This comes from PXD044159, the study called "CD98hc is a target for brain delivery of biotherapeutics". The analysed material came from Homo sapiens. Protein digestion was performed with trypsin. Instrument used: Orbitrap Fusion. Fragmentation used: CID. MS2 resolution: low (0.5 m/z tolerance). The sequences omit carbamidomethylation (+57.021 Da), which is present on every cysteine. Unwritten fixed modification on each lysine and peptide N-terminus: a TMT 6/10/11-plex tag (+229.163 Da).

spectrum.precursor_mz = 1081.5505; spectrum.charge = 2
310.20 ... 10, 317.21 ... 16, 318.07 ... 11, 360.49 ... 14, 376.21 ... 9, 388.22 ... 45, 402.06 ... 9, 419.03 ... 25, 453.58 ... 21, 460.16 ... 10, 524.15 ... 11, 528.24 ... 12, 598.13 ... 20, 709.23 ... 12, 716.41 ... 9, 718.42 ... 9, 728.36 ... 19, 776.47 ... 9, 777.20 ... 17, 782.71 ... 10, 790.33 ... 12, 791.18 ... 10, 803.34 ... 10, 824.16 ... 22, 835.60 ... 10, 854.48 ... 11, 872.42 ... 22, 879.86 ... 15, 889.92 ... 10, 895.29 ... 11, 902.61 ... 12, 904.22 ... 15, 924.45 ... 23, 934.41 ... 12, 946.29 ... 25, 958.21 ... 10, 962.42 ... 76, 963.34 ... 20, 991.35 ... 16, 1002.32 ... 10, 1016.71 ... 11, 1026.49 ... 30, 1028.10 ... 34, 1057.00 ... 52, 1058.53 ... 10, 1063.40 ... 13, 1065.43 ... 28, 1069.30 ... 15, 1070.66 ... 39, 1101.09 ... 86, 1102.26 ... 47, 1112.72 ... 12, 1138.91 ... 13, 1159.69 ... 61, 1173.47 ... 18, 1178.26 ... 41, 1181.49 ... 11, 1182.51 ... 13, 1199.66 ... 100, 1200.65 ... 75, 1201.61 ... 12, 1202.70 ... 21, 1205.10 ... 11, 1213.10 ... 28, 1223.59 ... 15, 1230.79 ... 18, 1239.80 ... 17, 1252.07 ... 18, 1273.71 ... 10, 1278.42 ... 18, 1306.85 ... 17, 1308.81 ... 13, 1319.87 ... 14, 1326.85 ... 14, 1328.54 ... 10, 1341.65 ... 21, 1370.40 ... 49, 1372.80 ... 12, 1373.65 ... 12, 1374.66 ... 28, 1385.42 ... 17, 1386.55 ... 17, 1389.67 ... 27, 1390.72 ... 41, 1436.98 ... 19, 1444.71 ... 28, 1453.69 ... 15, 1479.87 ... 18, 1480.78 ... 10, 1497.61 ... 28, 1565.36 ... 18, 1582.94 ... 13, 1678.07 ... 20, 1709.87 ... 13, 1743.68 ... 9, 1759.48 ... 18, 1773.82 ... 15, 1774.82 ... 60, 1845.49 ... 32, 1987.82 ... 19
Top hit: SAPYQ(deam)WPSPEAGIELMR (65%) / something unlisted (35%)
Labelled peaks: 317.21 -> b1+, 388.22 -> b2+, 419.03 -> y3+, 718.42 -> y6+, 777.20 -> b5+, 946.29 -> b6-NH3+, 1199.66 -> y11+, 1200.65 -> y11+ M+1, 1444.71 -> b11+, 1743.68 -> b14+, 1774.82 -> y15+, 1987.82 -> b16+